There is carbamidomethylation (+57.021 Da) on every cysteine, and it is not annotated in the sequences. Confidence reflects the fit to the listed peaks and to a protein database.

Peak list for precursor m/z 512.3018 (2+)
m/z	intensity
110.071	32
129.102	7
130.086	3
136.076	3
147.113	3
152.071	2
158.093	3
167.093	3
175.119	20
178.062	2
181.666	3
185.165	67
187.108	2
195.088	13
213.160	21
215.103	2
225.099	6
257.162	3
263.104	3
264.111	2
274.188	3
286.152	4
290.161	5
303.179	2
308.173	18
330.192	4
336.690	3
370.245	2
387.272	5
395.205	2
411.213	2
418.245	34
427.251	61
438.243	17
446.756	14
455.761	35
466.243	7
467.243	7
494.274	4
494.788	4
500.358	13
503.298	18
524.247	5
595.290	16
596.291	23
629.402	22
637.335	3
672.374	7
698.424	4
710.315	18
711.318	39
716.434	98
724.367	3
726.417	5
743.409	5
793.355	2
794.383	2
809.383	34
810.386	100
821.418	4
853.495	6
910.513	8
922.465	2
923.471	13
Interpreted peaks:
ion	m/z
y_1 +R	175.119
y_2 +V	274.188
y_3 +I	387.272
y_4 +I	500.358
y_5 +E	629.402
y_6 +S	716.434
y_7 +H	853.495
y_7²⁺	427.251
y_8 +G	910.513
y_8²⁺	455.761
b_3 +LGH	308.173
b_4 +S	395.205
b_5 +E	524.247
b_6 +I	637.335
y_1-NH3	158.093
y_2-NH3	257.162
y_3-NH3	370.245
y_6-H2O	698.424
y_7-H2O²⁺	418.245
y_8-H2O²⁺	446.756
b_3-H2O	290.161
p-H2O²⁺	503.298
int(GH-CO)	167.093
int(GH)	195.088
int(HS)	225.099
H immonium	110.071
Call: LGHSEIIVR - high
Modifications: none
Calculated mass: 1022.5873 Da
Mass error: +1.7 ppm
Share of listed intensity explained: 49%
Organism: Mycobacterium tuberculosis
Observed mass: 1022.589 Da
Further peaks fit a co-eluting peptide: VIVDEYQR, charge 2, m/z 511.27; its peaks: b_2 213.160, y_2 303.179, y_3 466.243, y_4 595.290, y_5 710.315, y_6 809.383, y_7 922.465

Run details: Organism(s): Mycobacterium tuberculosis H37Rv. Protease for the digest: trypsin. Measured on Orbitrap Eclipse.